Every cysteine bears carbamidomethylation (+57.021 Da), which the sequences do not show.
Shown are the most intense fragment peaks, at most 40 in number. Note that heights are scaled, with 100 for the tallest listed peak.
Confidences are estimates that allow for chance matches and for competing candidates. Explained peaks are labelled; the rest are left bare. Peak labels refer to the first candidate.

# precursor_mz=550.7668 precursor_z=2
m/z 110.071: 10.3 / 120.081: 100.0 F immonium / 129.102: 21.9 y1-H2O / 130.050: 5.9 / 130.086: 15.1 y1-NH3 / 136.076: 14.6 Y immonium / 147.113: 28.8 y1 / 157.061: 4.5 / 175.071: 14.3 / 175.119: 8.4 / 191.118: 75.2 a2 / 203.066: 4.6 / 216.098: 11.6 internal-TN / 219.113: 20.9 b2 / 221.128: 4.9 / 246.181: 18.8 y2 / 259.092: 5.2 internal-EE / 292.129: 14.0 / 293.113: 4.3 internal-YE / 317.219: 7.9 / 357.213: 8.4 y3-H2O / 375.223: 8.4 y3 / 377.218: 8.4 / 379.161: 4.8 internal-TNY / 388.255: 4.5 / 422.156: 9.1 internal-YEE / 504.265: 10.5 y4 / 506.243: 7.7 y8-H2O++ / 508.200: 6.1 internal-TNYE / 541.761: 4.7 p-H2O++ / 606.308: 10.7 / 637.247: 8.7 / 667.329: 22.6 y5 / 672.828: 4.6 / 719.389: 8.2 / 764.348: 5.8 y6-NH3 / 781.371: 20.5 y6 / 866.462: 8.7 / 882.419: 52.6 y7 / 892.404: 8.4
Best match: AFTNYEEVK (99%)
Modifications: none
Elemental formula: C50H73N11O17
Mass error: +0.4 ppm
Matched intensity: 78%
Backbone bonds with an ion: 7 of 8
Residues the ladder does not order: A1-F2

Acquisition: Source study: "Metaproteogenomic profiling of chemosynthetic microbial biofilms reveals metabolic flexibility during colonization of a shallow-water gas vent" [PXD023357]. Proteins extracted in Laemmli buffer with DTT, sonication, 95 °C, then urea; SDS-PAGE in-gel tryptic digest; label-free nanoLC-MS/MS on C18 with Q Exactive HF, data-dependent top-20 HCD; X!Tandem search against metagenomes. Sample details: organism: microbial mat metagenome (Epsilon- and Gammaproteobacteria); material: filamentous microbial biofilm; setting: shallow-water marine gas vent, about 3 m depth; extract: total protein, Laemmli buffer and urea, in-gel trypsin digest; method: label-free nanoLC-MS/MS, C18, Q Exactive HF, data-dependent acquisition. Peptides were generated by digestion with trypsin.